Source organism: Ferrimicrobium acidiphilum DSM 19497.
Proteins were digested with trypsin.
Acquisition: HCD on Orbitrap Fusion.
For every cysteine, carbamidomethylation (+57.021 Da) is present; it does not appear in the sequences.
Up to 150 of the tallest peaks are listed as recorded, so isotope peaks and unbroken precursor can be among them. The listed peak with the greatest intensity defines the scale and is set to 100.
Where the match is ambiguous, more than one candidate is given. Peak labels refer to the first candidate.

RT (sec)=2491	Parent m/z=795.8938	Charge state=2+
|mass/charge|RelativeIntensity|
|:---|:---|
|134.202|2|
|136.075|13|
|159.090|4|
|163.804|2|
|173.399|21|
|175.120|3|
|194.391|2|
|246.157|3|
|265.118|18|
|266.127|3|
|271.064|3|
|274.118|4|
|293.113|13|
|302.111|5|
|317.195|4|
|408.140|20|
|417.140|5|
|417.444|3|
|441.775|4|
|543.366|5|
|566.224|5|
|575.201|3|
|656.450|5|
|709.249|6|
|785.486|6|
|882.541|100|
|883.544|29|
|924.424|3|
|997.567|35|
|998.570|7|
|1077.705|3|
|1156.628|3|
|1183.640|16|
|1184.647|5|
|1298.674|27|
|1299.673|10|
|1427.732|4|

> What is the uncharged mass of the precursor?
The expression (m/z − 1.00728) × 2 evaluates to 1589.773 Da.

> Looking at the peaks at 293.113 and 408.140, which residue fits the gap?
The spacing of 115.027 matches aspartate (D), whose residue mass is 115.027.

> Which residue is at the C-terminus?
R (arginine).

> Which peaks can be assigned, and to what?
{"175.120": "y1", "246.157": "y2", "317.195": "y3", "543.366": "y5", "656.450": "y6", "785.486": "y7", "882.541": "y8", "441.775": "y8^2", "997.567": "y9", "1183.640": "y10", "1298.674": "y11", "1427.732": "y12", "293.113": "b2", "408.140": "b3", "709.249": "b5", "265.118": "a2", "417.140": "int(DWD)", "136.075": "immonium Y", "159.090": "immonium W", "883.544": "y8 iso1", "998.570": "y9 iso1", "1184.647": "y10 iso1", "1299.673": "y11 iso1"}

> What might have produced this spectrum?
{"YEDWDPEILLAAR": "confident, 99%"}